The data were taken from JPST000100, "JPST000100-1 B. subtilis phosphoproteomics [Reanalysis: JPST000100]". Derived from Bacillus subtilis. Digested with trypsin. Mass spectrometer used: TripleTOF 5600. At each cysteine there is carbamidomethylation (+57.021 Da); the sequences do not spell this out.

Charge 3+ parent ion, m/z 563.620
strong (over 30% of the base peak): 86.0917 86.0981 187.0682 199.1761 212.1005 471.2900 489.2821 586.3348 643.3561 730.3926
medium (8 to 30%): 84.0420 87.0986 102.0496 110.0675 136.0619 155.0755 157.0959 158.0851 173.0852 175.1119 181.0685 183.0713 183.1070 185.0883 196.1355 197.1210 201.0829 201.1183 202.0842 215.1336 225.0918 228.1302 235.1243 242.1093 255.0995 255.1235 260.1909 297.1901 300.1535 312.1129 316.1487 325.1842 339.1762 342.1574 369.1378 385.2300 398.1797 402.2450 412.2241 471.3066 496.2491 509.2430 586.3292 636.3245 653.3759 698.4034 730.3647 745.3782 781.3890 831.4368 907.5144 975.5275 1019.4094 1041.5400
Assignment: EAEGLLTSGTSGPSINR, highly likely, 90%
Modified residues: none; Formula: C69H117N21O28; Calculated mass: 1687.8377 Da; Bond coverage: 6 of 16
Peak labels:
- imm L/I, 86.0981
- b3-H2O, 312.1129
- b4-H2O, 369.1378
- y3, 402.2450
- internal PSIN, 412.2241
- y4, 489.2821
- y5, 586.3292
- y6, 643.3561
- y7, 730.3926
- y8, 831.4368